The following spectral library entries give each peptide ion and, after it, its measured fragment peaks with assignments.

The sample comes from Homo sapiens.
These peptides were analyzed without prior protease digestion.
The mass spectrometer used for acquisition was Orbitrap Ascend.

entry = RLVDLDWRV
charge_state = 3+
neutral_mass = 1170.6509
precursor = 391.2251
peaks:
149.023 (100)
484.288 (28) b4
148.097 (20)
460.267 (19) y3
575.295 (10) y4
361.198 (7)
373.270 (6)
167.034 (5)
369.261 (4) b3
270.192 (4) b2
597.370 (3) b5
373.164 (3)
412.303 (3)
130.086 (3)
451.354 (2)
299.234 (2)
274.188 (2) y2
341.265 (2) a3
476.225 (2)
467.262 (2) b4-NH3
355.154 (1)
242.198 (1) a2
326.161 (1)
270.207 (1)
373.201 (1)
201.124 (1)
159.092 (1) imm W
225.171 (1)
222.124 (1) y3-NH3(2+)
373.128 (1)
$$$$
Posterior probability: 99%

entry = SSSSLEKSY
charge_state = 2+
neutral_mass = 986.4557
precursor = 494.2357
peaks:
813.400 (100) y7
986.665 (98)
189.087 (80)
655.286 (69)
795.386 (67) y7-H2O
726.364 (52) y6
526.250 (49) y4
770.308 (48)
217.082 (46)
147.076 (46) a2
129.102 (45)
639.335 (41) y5
240.134 (35)
175.071 (31) b2
485.325 (29)
397.208 (27) y3
129.066 (26)
182.081 (23) y1
777.379 (23)
171.077 (21)
334.143 (20)
685.400 (18)
136.076 (18) imm Y
951.430 (18)
157.061 (17) b2-H2O
269.112 (17) y2
332.110 (16)
632.328 (16)
404.269 (16)
173.092 (16)
428.284 (15)
110.071 (15)
417.199 (15) internal SSLE
806.392 (15) b8
545.291 (14)
437.177 (14)
126.055 (14)
484.826 (13)
244.094 (13) b3-H2O
173.129 (12)
$$$$
Posterior probability: 99%

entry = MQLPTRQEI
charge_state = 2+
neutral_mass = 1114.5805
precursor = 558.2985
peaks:
743.406 (100) y6
856.490 (55) y7
260.107 (37) b2
373.191 (9) b3
243.080 (8) b2-NH3
903.473 (7)
149.075 (5)
726.382 (4) y6-NH3
725.395 (4) y6-H2O
984.541 (4) y8
967.524 (4) y8-NH3
612.310 (4) internal PTRQE
966.537 (4) y8-H2O
785.434 (3)
1080.551 (3)
630.322 (3)
185.165 (2)
136.076 (2)
173.092 (2)
646.356 (2) y5
1015.557 (2)
839.468 (2) y7-NH3
459.279 (2)
201.087 (2)
243.135 (1) y2-H2O
132.102 (1) y1
870.490 (1)
356.164 (1) b3-NH3
390.645 (1)
242.150 (1) internal QL
461.286 (1)
197.129 (1)
549.300 (1)
493.178 (1)
$$$$
Posterior probability: 99%

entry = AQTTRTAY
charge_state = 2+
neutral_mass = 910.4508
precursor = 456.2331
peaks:
712.363 (100) y6
823.396 (16) y7-NH3
611.315 (14) y5
365.145 (12)
822.413 (10) y7-H2O
200.103 (9) b2
876.422 (9)
331.092 (8)
182.081 (7) y1
804.399 (7)
730.385 (7) b7
136.076 (5) imm Y
624.311 (5)
694.352 (5) y6-H2O
893.447 (4)
668.336 (4)
805.385 (4)
430.202 (3)
165.055 (3)
702.391 (3) a7
642.321 (3) b6-NH3
676.341 (2)
510.268 (2) y4
641.339 (2) b6-H2O
877.406 (2)
722.348 (2)
531.289 (2)
667.356 (2)
659.349 (1) b6
301.150 (1) b3
549.300 (1)
239.081 (1)
840.423 (1) y7
359.203 (1) internal TTR
429.709 (1)
571.283 (1)
558.300 (1) b5
911.526 (1)
438.223 (1)
253.119 (1) y2
$$$$
Posterior probability: 99%